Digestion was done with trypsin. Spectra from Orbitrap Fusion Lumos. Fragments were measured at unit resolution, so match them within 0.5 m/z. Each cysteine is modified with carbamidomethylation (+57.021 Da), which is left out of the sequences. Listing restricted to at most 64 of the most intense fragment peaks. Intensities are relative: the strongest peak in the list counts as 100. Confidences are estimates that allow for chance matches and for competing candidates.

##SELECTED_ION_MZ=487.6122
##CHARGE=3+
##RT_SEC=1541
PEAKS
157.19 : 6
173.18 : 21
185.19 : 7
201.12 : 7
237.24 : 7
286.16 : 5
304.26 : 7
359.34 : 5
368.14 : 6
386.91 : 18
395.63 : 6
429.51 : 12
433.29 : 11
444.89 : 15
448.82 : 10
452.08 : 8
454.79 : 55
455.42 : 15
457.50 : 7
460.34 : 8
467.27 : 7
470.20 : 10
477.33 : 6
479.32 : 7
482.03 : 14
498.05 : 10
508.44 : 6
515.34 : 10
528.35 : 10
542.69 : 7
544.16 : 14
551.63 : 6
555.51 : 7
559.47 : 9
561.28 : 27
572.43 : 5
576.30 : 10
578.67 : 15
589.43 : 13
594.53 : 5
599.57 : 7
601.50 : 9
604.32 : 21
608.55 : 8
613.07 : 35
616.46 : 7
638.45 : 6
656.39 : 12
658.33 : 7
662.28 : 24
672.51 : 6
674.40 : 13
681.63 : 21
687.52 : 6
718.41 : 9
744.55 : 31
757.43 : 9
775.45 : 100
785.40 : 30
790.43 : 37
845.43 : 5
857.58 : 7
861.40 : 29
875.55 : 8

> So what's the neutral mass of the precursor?
It is 1459.815 Da, since (m/z − 1.00728) × 3 gives that value.

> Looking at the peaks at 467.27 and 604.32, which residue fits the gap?
The gap equals 137.05 and corresponds to histidine (H), which has a residue mass of 137.06.

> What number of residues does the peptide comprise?
Residues: 13.

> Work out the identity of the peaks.
454.79 is y12^3; 613.07 is y11^2; 744.55 is y7; 604.32 is b5; 681.63 is y12^2; 429.51 is y8^2; 576.30 is a5; 498.05 is y9^2; 559.47 is y5; 601.50 is b11^2; 452.08 is b8^2; 467.27 is b4; 857.58 is y8; 237.24 is b2; 555.51 is y10^2; 687.52 is y6; 508.44 is b9^2; 359.34 is b6^2

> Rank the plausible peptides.
VHDDHIGKLVSIK
Chance of being right: 99%